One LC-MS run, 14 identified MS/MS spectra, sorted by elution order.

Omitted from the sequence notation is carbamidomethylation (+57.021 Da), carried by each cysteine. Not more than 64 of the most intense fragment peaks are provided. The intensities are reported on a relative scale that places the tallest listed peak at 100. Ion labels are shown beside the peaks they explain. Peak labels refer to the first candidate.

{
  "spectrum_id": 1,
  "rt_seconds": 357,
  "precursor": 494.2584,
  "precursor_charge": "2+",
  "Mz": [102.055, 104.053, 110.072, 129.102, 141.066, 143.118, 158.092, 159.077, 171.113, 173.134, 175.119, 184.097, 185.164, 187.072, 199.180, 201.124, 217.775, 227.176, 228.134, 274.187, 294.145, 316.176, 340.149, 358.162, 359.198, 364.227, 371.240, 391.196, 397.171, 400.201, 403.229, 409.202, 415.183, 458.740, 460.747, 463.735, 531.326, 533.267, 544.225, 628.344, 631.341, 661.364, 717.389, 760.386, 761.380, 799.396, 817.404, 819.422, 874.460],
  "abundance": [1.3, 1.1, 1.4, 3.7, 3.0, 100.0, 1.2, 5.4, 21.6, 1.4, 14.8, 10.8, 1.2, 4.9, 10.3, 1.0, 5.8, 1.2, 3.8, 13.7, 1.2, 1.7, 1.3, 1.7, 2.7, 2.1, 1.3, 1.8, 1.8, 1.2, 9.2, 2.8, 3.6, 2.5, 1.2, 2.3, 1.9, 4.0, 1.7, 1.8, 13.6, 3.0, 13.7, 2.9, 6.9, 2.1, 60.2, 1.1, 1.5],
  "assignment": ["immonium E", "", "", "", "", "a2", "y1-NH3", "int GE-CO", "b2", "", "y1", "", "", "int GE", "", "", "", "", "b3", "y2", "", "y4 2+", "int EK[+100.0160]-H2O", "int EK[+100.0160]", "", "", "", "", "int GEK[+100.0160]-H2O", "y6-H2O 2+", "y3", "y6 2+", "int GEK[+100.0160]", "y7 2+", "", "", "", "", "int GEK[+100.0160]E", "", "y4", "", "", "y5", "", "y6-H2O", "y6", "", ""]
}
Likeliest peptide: AVGEK[+100.0160]EVR
ID confidence: 99%
Close rivals: n/a
Protein match: NADH dehydrogenase [ubiquinone] 1 alpha subcomplex subunit 9, mitochondrial (Ndufa9, Q9DC69)

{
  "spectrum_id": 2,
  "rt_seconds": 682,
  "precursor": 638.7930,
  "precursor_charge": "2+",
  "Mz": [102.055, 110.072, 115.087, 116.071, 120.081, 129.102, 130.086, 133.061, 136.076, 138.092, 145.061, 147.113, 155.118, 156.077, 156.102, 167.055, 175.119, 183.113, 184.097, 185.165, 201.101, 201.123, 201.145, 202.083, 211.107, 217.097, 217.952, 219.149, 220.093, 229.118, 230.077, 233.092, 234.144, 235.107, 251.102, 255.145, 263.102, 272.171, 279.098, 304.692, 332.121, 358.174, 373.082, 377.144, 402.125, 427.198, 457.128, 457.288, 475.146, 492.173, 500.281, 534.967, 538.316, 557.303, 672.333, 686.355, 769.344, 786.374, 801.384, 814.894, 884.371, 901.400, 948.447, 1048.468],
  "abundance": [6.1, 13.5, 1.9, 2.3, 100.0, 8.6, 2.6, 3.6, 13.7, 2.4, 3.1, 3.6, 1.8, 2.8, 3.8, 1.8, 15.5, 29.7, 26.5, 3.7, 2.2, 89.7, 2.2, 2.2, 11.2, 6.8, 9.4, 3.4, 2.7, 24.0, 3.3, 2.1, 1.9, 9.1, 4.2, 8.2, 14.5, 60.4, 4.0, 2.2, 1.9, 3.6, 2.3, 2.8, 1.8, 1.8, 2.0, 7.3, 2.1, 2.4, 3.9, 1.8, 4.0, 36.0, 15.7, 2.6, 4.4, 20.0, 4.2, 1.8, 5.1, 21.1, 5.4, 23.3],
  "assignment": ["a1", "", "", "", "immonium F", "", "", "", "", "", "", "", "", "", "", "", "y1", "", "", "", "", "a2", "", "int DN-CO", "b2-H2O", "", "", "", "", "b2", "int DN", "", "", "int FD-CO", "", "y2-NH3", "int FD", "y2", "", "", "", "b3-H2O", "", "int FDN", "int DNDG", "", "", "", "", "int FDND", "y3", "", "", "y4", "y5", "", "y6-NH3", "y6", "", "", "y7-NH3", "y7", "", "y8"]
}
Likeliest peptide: EVFDNDGK[+100.0160]PR
ID confidence: 99%
Close rivals: n/a
Protein match: Protein phosphatase 3 catalytic subunit alpha (Ppp3ca, P63328)

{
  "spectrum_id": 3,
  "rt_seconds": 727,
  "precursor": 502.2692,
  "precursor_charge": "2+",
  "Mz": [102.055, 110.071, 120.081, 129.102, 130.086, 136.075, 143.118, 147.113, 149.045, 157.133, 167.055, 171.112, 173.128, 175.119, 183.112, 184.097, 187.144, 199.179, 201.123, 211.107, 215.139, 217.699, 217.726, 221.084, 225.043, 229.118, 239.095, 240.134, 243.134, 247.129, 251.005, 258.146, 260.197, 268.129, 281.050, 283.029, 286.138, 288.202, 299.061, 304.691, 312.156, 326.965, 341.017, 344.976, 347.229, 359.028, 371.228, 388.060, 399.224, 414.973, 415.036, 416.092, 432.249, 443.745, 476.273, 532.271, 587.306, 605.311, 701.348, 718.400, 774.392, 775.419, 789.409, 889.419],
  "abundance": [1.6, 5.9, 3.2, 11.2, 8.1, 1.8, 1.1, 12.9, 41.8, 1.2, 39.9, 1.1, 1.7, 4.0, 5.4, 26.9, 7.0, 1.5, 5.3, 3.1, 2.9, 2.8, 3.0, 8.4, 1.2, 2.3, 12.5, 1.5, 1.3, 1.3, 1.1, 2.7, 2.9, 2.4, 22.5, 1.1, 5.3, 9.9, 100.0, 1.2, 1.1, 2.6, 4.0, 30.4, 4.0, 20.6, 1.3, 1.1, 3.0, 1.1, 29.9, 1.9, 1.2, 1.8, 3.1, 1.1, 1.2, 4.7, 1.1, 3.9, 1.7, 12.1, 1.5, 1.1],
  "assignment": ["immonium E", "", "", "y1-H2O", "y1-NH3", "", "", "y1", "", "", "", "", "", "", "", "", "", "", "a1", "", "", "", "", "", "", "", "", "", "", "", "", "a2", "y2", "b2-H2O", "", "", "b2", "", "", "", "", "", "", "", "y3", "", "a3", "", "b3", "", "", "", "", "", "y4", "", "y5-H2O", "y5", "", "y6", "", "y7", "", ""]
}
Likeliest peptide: K[+100.0160]GIEESLK
ID confidence: 90%
Close rivals: n/a
Protein match: Hydroxyacyl-coenzyme A dehydrogenase, mitochondrial (Hadh, Q61425)

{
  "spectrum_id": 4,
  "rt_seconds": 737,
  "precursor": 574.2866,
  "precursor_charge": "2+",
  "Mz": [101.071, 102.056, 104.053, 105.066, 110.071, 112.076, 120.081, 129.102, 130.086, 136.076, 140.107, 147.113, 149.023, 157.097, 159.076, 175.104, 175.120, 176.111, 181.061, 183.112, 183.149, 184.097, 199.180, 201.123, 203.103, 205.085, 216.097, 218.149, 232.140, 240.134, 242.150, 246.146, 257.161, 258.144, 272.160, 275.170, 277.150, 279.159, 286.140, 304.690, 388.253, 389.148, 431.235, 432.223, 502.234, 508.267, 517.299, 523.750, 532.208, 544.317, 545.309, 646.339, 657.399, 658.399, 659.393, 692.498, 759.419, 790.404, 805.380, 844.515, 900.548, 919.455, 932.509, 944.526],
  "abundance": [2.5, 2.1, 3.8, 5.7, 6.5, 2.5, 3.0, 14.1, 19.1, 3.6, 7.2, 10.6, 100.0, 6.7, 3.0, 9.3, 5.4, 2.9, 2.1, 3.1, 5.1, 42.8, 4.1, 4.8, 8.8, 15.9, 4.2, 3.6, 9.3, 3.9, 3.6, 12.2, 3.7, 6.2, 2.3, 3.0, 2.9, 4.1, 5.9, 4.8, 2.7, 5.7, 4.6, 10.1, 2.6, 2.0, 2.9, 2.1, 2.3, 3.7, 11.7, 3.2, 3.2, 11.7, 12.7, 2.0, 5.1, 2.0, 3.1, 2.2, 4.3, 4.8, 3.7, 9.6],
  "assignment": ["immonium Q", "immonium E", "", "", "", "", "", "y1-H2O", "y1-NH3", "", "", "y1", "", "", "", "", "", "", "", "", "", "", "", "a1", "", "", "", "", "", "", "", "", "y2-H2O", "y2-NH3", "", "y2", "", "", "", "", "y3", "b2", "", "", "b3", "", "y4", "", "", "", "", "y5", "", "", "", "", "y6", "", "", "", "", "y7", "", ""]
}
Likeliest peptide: K[+100.0160]CLEELQK
ID confidence: 90%
Close rivals: n/a
Protein match: Proteasome subunit beta type-2 (Psmb2, Q9R1P3)

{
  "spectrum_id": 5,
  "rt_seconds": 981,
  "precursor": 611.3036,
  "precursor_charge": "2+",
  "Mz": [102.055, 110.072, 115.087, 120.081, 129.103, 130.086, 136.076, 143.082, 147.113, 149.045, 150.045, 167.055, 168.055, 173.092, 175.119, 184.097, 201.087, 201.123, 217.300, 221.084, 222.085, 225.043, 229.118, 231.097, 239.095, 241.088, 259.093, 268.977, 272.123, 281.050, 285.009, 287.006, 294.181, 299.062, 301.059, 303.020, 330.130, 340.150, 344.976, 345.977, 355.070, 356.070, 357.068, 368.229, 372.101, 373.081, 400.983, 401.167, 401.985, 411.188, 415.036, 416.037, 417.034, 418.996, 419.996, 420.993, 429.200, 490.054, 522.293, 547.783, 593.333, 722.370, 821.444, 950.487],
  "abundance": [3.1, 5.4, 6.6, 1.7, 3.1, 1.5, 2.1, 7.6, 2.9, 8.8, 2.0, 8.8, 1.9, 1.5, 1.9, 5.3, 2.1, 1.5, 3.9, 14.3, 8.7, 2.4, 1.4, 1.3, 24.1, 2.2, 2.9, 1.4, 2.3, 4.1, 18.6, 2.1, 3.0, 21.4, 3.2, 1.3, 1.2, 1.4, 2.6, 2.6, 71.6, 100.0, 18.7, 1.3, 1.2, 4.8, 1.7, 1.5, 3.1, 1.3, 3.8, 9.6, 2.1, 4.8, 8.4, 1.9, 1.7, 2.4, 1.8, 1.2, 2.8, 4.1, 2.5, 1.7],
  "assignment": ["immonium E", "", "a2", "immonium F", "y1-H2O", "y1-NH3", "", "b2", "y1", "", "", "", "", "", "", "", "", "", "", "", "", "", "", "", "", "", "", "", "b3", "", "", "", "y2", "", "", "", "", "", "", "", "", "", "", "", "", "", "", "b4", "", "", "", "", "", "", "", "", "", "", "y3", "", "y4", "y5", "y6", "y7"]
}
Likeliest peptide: AAEEVEAK[+100.0160]FK
ID confidence: 90%
Close rivals: n/a
Protein match: MICOS complex subunit Mic19 (Chchd3, Q9CRB9)

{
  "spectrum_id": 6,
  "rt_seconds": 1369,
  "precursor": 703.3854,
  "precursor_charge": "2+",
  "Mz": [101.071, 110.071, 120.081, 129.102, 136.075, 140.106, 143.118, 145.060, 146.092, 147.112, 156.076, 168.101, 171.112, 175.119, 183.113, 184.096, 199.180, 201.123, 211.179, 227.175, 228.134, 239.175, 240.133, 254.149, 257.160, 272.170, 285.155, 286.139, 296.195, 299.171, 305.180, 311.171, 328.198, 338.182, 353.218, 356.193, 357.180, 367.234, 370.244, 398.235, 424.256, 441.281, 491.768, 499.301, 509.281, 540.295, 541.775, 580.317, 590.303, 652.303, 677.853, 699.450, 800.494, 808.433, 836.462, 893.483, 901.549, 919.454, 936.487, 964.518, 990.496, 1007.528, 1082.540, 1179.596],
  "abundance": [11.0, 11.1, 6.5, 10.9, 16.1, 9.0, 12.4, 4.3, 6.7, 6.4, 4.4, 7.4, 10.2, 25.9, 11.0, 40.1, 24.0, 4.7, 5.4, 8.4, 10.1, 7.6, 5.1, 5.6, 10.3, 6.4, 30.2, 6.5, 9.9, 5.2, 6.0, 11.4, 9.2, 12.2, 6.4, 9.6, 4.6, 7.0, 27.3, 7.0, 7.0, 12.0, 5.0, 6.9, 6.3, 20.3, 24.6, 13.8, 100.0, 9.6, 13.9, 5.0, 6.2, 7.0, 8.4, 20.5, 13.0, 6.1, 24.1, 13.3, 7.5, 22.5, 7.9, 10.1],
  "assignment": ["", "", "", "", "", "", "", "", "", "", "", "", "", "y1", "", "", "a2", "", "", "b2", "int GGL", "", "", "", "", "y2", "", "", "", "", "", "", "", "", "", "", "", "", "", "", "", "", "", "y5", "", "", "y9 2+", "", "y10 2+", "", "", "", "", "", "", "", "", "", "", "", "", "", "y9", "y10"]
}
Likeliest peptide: ILPPEK[+100.0160]EGGLPR
ID confidence: 95%
Close rivals: n/a
Protein match: Plasma membrane calcium-transporting ATPase 1 (Atp2b1, G5E829)

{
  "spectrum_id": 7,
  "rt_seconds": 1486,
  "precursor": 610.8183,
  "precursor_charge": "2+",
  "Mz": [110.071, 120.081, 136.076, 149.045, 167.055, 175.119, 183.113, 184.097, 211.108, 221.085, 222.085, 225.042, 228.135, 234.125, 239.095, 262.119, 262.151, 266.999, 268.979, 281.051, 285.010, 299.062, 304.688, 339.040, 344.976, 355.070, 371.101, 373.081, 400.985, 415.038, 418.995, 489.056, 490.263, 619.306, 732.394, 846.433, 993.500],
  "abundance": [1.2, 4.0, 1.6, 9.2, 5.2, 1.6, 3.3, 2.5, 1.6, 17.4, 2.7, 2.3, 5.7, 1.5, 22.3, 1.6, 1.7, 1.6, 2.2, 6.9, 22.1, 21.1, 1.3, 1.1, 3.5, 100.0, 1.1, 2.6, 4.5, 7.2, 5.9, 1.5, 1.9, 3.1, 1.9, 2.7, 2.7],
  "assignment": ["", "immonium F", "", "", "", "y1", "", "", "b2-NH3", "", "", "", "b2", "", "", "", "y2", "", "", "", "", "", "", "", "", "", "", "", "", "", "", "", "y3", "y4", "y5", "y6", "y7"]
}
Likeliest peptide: LNFNLEK[+100.0160]SR
ID confidence: 90%
Close rivals: n/a
Protein match: Mitochondrial calcium uniporter regulator 1 (Mcur1, Q9CXD6)

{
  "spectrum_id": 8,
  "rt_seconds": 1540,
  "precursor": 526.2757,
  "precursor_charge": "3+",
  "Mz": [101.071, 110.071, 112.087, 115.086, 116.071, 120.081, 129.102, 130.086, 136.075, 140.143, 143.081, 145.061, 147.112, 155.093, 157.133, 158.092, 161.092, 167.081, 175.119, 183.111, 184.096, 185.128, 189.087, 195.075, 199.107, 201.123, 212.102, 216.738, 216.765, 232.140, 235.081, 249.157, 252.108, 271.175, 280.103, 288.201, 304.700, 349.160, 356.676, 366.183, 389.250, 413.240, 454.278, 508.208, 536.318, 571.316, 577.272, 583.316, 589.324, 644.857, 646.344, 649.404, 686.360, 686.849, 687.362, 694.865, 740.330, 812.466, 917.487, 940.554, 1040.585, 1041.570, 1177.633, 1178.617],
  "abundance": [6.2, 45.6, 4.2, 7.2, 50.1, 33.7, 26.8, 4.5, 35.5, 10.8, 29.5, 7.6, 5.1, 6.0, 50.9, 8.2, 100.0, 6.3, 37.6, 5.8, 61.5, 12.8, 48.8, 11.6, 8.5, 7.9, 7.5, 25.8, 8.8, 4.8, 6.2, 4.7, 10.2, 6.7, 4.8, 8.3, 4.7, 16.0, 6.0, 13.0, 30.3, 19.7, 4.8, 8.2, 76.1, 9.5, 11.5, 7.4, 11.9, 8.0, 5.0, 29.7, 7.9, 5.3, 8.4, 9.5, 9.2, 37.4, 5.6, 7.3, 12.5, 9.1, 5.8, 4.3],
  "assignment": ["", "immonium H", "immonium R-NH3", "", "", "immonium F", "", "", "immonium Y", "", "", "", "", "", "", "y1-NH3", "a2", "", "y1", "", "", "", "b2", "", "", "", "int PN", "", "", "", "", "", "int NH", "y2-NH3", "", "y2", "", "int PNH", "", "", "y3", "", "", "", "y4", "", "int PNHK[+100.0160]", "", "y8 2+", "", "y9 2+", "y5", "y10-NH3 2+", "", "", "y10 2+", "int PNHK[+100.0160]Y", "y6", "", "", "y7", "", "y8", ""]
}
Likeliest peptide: TSPNHK[+100.0160]YIFTLR
ID confidence: 99%
Close rivals: n/a
Protein match: Vesicle-fusing ATPase (Nsf, P46460)

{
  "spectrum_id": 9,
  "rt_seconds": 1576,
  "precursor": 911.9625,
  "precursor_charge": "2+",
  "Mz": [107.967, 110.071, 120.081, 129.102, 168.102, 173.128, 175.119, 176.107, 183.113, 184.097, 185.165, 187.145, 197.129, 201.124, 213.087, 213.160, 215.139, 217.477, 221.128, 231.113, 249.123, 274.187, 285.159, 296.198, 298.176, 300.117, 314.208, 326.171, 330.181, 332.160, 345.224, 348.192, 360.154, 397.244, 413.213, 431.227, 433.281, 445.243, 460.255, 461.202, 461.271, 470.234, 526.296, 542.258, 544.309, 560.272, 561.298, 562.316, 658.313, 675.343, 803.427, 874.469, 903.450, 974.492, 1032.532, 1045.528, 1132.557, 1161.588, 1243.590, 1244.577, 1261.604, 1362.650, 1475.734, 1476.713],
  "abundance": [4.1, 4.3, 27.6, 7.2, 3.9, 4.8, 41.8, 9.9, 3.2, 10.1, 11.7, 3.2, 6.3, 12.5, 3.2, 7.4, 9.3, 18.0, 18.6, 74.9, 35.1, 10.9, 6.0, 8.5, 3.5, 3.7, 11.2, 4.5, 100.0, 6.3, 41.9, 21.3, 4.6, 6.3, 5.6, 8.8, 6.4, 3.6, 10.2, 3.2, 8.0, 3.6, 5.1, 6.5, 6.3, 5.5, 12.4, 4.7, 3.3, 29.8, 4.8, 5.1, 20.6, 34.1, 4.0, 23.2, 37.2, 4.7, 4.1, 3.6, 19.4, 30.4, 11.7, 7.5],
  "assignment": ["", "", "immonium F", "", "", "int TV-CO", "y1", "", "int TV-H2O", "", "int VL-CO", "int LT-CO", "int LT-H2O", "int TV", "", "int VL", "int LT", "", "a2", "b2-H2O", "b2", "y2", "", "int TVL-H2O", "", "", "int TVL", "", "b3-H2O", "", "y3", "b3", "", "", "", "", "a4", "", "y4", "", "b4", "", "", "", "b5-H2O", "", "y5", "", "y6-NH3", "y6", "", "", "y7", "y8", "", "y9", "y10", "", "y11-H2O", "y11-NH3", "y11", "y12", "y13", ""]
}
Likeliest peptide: FTVLTESAAK[+100.0160]NTDAVR
ID confidence: 99%
Close rivals: n/a
Protein match: Neurofilament light polypeptide (Nefl, P08551)

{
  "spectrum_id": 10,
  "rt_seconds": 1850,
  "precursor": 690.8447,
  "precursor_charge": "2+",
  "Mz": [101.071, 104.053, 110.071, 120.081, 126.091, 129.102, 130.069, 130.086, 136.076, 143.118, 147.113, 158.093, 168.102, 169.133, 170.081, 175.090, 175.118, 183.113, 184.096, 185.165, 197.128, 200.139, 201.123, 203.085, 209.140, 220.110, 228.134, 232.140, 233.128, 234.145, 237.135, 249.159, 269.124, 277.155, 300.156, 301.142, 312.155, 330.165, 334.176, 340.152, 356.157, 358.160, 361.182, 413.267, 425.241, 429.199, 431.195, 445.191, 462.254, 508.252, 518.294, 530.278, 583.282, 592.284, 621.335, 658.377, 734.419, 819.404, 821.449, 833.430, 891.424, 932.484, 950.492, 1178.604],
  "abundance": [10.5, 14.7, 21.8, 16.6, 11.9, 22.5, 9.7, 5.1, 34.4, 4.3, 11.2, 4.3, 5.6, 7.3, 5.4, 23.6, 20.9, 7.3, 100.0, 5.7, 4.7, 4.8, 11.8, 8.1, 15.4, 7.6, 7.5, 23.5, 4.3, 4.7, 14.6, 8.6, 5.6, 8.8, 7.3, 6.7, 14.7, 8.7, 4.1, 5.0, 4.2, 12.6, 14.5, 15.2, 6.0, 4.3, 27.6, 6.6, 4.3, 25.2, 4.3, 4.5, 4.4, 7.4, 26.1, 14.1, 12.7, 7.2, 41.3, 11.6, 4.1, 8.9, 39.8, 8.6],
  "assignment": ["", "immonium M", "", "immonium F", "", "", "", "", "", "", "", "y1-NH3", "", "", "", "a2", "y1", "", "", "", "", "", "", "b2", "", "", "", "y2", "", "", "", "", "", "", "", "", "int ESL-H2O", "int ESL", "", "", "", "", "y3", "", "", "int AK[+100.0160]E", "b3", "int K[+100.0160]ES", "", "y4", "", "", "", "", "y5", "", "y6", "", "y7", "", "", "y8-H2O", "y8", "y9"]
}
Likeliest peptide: MAK[+100.0160]ESLLFEGR
ID confidence: 99%
Close rivals: n/a
Protein match: Hexokinase-1 (Hk1, P17710)

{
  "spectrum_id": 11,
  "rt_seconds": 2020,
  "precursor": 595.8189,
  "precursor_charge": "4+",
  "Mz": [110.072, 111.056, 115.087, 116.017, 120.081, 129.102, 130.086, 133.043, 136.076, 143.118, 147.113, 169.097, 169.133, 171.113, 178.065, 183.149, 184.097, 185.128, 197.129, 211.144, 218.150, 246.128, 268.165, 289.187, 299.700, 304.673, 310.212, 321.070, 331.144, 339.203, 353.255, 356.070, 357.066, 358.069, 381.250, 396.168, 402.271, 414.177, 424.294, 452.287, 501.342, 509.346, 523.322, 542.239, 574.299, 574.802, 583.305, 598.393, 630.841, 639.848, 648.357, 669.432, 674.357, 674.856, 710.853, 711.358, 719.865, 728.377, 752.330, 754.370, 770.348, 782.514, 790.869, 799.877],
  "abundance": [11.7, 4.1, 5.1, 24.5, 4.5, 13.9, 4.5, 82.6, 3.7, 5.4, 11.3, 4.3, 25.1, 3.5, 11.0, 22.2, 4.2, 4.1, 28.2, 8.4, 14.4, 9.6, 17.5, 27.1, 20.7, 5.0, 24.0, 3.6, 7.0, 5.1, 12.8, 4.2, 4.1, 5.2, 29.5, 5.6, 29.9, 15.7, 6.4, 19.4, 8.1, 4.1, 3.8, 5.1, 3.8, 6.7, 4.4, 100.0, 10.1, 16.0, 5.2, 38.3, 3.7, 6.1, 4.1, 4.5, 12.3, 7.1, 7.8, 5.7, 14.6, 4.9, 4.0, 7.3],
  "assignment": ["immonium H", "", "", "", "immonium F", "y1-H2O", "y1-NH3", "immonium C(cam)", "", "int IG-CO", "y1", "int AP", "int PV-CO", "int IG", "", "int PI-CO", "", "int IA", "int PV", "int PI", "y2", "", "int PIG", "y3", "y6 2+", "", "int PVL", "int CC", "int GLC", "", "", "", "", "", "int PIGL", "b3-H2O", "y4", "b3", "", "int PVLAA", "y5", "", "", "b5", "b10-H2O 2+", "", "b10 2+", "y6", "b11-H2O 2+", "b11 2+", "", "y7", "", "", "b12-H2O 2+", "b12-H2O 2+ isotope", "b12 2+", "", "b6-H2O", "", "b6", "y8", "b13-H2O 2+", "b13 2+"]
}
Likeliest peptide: EFHGAK[+100.0160]KPIGLCCIAPVLAAK
ID confidence: 95%
Close rivals: n/a
Protein match: Glutamine amidotransferase-like class 1 domain-containing protein 3, mitochondrial (Gatd3, Q9D172)

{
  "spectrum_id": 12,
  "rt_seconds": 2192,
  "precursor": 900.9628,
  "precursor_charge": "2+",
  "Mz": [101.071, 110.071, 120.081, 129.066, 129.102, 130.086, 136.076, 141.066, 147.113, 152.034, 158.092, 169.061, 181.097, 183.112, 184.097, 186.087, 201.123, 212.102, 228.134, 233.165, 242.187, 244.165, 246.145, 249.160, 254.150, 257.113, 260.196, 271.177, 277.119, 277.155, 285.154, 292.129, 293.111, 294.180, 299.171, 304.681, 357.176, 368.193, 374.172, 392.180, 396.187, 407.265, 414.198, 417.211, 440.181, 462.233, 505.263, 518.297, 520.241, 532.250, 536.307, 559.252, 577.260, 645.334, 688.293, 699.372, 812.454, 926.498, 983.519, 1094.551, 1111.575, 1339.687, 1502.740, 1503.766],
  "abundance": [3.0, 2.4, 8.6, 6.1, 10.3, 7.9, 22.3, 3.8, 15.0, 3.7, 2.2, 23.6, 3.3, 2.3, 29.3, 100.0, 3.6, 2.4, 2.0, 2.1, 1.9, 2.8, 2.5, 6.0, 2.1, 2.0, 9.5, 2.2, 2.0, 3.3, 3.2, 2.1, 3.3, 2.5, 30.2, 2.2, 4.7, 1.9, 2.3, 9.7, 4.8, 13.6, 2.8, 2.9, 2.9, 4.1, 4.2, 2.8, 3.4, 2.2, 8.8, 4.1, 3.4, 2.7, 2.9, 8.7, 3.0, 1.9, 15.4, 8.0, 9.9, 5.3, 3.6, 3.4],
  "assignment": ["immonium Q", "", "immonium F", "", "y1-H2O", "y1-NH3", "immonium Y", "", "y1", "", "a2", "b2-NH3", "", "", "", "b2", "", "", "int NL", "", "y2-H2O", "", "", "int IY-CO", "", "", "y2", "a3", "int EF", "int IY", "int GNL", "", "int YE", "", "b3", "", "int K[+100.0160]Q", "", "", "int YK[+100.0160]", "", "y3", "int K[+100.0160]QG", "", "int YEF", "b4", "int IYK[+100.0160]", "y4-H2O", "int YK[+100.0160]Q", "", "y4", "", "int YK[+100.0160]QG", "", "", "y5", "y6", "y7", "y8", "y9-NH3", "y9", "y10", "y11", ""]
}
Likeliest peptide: GQIYK[+100.0160]QGNLYEFLK
ID confidence: 99%
Close rivals: n/a

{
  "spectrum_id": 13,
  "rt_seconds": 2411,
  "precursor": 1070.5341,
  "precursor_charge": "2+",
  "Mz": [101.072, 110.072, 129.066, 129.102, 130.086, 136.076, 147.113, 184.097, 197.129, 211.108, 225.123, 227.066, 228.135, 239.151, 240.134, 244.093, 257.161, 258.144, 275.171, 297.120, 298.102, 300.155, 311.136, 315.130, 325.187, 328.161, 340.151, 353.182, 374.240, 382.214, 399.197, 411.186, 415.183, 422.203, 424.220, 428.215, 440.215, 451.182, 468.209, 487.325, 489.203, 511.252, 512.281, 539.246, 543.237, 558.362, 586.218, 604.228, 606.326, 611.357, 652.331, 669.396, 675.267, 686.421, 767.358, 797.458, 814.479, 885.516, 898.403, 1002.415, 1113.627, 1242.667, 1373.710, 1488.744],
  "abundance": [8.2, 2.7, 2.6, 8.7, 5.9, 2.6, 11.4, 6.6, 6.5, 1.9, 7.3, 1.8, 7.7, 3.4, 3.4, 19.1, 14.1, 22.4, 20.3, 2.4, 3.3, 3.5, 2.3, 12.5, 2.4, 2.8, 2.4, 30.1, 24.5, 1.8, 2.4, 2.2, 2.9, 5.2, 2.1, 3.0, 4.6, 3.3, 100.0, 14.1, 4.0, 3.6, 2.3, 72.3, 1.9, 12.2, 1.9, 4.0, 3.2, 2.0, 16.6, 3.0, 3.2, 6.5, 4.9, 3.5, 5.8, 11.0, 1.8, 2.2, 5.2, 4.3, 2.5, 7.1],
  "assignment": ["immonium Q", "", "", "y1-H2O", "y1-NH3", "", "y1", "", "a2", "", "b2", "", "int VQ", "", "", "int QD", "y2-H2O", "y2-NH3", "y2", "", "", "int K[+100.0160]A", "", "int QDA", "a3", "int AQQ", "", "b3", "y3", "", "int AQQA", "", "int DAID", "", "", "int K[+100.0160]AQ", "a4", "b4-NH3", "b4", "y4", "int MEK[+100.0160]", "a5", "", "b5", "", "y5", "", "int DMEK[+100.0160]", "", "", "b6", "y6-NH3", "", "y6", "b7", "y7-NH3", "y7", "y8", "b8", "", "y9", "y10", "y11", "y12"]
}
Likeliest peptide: [-17.0265]-QIQDAIDMEK[+100.0160]AQQALVQK
ID confidence: 99%
Close rivals: n/a
Protein match: ATP synthase peripheral stalk subunit b, mitochondrial (Atp5pb, Q9CQQ7)

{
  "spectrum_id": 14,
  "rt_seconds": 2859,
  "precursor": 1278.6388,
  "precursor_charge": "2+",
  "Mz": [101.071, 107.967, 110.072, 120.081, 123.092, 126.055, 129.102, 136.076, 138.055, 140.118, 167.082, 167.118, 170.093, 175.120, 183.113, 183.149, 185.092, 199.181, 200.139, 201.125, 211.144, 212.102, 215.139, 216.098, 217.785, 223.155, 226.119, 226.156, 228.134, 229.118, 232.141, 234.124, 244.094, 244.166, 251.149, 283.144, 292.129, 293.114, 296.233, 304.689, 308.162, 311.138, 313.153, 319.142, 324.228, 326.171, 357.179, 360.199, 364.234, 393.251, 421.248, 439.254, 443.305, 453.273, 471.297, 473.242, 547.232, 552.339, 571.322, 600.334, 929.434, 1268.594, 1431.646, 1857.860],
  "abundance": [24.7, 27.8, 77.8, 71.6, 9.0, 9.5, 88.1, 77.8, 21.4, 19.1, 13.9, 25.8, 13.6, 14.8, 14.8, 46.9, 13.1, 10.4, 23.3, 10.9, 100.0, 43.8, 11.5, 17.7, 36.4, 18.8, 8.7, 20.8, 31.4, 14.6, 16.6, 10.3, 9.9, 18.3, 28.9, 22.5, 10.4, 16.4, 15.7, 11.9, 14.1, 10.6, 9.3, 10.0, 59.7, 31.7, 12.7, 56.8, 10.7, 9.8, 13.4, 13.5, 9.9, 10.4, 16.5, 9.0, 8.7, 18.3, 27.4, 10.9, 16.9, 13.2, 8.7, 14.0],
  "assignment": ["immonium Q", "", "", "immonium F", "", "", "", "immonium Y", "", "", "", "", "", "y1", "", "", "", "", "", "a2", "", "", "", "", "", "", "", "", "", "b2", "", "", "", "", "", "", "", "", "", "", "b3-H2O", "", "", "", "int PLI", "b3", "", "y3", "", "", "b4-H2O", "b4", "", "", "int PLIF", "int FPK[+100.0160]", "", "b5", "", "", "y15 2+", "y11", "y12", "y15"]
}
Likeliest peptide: EVPLIFPK[+100.0160]TYGESMLYLDGQR
ID confidence: 90%
Close rivals: n/a

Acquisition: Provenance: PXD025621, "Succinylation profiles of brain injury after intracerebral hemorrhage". The sample derives from Mus musculus. Recorded for this sample: strain: C57BL/6; material: brain tissue; treatment: sham (saline injection); time: 3 days after surgery; extract: succinyllysine-enriched peptides. Proteins were digested with trypsin. Fragment spectra were generated by HCD and measured on Q Exactive HF.